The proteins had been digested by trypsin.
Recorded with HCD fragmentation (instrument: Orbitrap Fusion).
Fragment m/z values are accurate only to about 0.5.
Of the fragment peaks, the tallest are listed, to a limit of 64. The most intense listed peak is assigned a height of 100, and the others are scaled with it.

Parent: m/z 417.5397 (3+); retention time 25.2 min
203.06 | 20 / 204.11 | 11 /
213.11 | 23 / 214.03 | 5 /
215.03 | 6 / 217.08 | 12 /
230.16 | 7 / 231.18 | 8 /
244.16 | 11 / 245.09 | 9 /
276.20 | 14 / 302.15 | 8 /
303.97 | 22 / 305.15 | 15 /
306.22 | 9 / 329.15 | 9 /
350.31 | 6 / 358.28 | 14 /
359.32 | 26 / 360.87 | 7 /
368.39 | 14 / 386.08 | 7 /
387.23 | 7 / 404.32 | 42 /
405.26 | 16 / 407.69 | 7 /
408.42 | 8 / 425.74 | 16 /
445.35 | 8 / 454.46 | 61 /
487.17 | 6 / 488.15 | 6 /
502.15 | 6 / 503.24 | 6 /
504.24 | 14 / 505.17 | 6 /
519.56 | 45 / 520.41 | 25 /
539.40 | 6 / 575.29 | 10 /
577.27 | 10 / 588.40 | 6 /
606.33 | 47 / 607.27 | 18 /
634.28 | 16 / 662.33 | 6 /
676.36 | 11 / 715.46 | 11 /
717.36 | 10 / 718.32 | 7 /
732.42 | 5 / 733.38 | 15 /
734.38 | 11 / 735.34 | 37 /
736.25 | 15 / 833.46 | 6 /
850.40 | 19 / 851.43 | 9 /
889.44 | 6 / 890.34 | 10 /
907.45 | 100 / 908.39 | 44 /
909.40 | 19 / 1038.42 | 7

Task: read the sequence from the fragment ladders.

At charge 3+, a precursor m/z of 417.5397 gives a neutral mass of 1249.597 Da.

y series, read from the C-terminus, starting from water plus a proton (19.018):
y2 276.20: +257.18 = a gap that may be A + W, or E + K/Q, or R + T (this step gives no order)
y3 404.32: +128.12 = K/Q
y5 606.33: +202.01 = a gap that may be A + M, or C + V, or D + S, or T + T (this step gives no order)
y6 735.34: +129.01 = E
y7 850.40: +115.06 = D
y8 907.45: +57.05 = G
y9 1038.42: +130.97 = M
Difference between MH+ and the last y ion: 212.18 = a gap that may be D + P, or L/I + V (this step gives no order)

b series read N-terminus first; origin at a proton (1.007):
b2 213.11: +212.10 = a gap that may be D + P, or L/I + V (this step gives no order)
b 732.42: +519.31 = residues not identified by this step

b 732.42 plus y 606.33 differs from the neutral mass plus two protons by 87.14 = S
b 732.42 plus y 404.32 differs from the neutral mass plus two protons by 114.87 = D

What the steps support is {212.10}MGDESD(K/Q){257.18}; they leave the rest open.

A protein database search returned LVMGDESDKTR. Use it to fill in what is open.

212.10: LV, 212.152 by calculation
257.18: TR, 257.149 by calculation
The peptide's calculated mass is 1249.597 Da.

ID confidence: 99%
Explained peaks:
- y5+++ or y3++, 203.06
- b2, 213.11
- y2, 276.20
- y5++, 303.97
- y6-H2O++, 359.32
- y6++, 368.39
- y3, 404.32
- y3 M+1, 405.26
- y7++, 425.74
- y8-H2O++, 445.35
- y8++, 454.46
- b9++, 488.15
- y9++, 519.56
- y5-H2O, 588.40
- y5, 606.33
- y5 M+1, 607.27
- y6-H2O, 717.36
- b7, 732.42
- y6, 735.34
- y6 M+1, 736.25
- y7-NH3, 833.46
- y7, 850.40
- y7 M+1, 851.43
- y8-H2O, 889.44
- y8, 907.45
- y8 M+1, 908.39
- y9, 1038.42